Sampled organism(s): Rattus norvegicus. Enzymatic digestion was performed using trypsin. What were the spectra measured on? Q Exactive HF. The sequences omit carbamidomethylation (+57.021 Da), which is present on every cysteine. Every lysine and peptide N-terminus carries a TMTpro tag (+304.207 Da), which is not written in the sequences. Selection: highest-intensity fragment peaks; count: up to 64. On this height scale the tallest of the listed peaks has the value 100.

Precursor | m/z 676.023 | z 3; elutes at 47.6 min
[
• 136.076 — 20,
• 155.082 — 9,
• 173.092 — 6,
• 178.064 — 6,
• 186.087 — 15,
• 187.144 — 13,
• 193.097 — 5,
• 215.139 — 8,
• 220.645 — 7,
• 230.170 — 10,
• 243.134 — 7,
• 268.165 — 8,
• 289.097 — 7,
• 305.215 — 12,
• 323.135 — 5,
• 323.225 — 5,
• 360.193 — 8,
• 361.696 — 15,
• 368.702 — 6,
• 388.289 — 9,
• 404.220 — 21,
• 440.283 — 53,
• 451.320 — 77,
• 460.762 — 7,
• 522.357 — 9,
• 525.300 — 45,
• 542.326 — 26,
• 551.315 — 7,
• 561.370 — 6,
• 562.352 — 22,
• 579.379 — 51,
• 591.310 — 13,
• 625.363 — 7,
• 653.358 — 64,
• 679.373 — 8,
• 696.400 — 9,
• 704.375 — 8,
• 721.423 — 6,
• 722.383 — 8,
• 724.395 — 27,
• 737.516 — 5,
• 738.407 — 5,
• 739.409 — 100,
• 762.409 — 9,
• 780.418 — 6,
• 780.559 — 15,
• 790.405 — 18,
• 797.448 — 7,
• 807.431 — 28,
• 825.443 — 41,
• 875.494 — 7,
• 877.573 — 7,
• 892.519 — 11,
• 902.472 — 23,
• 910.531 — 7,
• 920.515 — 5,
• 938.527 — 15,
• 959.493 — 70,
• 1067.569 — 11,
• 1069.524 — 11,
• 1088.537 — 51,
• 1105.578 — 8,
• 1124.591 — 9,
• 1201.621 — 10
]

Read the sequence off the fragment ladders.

For the precursor at m/z 676.023 in charge state 3+, the neutral mass is 2025.047 Da.

We read the y series from the C-terminus, starting from water plus a proton (19.018):
y1 451.320: +432.302 = K(+304.21)
y2 579.379: +128.059 = Q
y3 739.409: +160.030 = C(+57.02)
y4 902.472: +163.063 = Y
y5 959.493: +57.021 = G
y6 1088.537: +129.044 = E
y7 1201.621: +113.084 = L/I
The last y ion falls 824.43 short of MH+, which corresponds to residues left unassigned

With a proton (1.007) as the starting point, the b ladder from the N-terminus reads:
b2 525.300: +524.293 = a gap consistent with G + Y, after taking off the terminal +304.21
b3 653.358: +128.058 = Q
b4 724.395: +71.037 = A
b5 825.443: +101.048 = T
b6 938.527: +113.084 = L/I
b7 1067.569: +129.042 = E
b8 1124.591: +57.022 = G

So far the sequence reads (524.293 Da)QATLEGYCQK, with masses in place of the unread parts. L = Leu or Ile.

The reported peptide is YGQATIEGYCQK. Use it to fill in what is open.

The gap of 524.293 is [+304.2071]-YG, calculated 524.292.
The whole peptide comes to 2025.049 Da, against 2025.047 measured.

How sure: 0.99
Matched peaks: 136.076 = imm(Y), 155.082 = internal AT-H2O, 173.092 = internal AT, 186.087 = internal GQ, 187.144 = internal TI-CO, 215.139 = internal TI, 243.134 = internal IE, 289.097 = internal CQ, 305.215 = intact tag, 361.696 = y3-NH3++, 440.283 = a1+, 451.320 = y1+, 525.300 = b2+, 561.370 = y2-H2O+, 562.352 = y2-NH3+, 579.379 = y2+, 625.363 = a3+, 653.358 = b3+, 696.400 = a4+, 722.383 = y3-NH3+, 724.395 = b4+, 739.409 = y3+, 797.448 = a5+, 807.431 = b5-H2O+, 825.443 = b5+, 902.472 = y4+, 910.531 = a6+, 920.515 = b6-H2O+, 938.527 = b6+, 959.493 = y5+, 1067.569 = b7+, 1088.537 = y6+, 1124.591 = b8+, 1201.621 = y7+